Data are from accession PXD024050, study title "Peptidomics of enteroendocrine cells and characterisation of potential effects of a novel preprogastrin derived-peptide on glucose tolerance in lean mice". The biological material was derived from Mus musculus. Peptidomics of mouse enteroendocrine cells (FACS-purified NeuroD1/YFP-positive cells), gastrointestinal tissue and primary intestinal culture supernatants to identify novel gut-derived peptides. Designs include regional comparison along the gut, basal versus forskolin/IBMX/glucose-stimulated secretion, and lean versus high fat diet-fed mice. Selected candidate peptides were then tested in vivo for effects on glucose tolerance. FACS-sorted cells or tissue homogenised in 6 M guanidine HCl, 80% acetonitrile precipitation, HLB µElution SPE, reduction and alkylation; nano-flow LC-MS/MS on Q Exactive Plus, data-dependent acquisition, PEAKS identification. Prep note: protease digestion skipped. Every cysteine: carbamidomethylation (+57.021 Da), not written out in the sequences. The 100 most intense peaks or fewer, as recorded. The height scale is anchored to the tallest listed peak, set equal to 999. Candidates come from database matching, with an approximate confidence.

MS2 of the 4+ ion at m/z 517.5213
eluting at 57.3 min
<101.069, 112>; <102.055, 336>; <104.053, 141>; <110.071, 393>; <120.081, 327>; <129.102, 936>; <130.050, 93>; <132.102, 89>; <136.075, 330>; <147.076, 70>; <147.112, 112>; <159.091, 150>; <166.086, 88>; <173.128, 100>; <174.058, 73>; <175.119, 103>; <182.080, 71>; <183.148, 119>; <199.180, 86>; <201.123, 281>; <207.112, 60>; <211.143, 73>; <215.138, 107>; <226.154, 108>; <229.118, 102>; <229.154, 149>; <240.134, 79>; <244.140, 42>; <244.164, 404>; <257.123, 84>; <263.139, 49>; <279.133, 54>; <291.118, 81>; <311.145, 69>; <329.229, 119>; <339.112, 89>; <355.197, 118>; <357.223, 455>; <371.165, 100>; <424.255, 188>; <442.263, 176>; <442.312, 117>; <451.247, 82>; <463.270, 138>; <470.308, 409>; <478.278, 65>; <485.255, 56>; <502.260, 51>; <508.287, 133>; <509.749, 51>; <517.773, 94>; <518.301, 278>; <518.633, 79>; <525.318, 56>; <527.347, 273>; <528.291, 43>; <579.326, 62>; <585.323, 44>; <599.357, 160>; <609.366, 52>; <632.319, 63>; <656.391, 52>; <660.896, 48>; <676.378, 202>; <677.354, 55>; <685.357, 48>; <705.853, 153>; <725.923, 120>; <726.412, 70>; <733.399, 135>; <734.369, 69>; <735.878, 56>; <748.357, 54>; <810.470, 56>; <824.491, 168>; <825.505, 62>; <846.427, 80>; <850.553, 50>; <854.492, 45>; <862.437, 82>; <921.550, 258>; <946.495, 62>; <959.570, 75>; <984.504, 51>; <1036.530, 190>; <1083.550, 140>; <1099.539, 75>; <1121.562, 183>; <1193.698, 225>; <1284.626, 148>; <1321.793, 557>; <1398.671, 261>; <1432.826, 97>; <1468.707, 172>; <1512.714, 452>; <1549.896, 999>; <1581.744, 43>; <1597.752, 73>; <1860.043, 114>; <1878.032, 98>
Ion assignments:
- 147.112: y1
- 244.164: y2
- 442.263: y4
- 946.495: y8
- 1083.550: y9
- 1468.707: y13
- 1597.752: y14
- 244.140: b2
- 357.223: b3
- 470.308: b4
- 599.357: b5
- 984.504: b9
- 1121.562: b10
- 1284.626: b11
- 1398.671: b12
- 1512.714: b13
- 129.102: y1-18
- 226.154: y2-18
- 424.255: y4-18
- 329.229: a3
- 442.312: a4
- 101.069: imm(Q)
- 102.055: imm(E)
- 110.071: imm(H)
- 136.075: imm(Y)
Candidates:
1. RSLLEGQEAHYNNLPTPK: almost certain
Mods: none; Elemental formula: C90H143N27O29; Backbone bonds with an ion: 12 of 17; Organism: Mus musculus; Precursor neutral mass: 2066.056 Da; Stretches of unproven order: R1-S2, G6-A9, P15-T16